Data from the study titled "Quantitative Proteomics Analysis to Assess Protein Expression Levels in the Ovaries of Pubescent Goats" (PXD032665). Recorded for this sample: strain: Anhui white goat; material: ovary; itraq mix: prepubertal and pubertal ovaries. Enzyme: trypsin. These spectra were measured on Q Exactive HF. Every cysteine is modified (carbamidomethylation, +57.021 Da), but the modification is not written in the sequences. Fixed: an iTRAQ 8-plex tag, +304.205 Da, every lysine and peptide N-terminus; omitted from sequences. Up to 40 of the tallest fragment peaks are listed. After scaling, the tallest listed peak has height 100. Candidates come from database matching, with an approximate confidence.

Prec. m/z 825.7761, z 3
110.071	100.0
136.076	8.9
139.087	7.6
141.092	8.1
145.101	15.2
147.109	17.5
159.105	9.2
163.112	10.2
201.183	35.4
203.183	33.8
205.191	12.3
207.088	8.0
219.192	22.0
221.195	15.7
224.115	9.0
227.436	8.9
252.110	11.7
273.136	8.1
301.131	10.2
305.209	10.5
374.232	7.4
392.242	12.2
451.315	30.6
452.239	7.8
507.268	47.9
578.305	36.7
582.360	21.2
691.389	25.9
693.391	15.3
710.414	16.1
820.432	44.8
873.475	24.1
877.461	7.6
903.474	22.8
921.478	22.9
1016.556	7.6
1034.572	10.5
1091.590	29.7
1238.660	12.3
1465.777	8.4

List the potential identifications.
* SDALETLGFLNHYQMK - 99%

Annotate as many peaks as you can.
110.07 = imm H; 136.08 = imm Y; 224.12 = internal NH-CO; 252.11 = internal NH; 305.21 = intact tag; 392.24 = b1; 451.32 = y1; 507.27 = b2; 578.31 = b3; 582.36 = y2; 691.39 = b4; 693.39 = y3-NH3; 710.41 = y3; 820.43 = b5; 873.48 = y4; 903.47 = b6-H2O; 921.48 = b6; 1016.56 = b7-H2O; 1091.59 = b8; 1238.66 = b9; 1465.78 = b11